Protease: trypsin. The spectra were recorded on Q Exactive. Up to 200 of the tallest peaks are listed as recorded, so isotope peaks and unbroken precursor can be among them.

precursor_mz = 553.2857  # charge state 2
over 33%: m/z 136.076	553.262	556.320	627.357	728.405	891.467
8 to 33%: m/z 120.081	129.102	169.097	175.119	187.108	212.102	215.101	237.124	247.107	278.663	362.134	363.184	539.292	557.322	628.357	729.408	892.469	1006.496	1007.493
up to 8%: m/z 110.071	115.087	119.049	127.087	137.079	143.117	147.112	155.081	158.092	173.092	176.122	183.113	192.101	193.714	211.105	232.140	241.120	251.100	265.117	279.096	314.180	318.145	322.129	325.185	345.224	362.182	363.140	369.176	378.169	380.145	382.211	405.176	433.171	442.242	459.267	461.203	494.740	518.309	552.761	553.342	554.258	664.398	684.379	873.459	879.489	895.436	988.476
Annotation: no assignments
Interpretation: no peptide assigned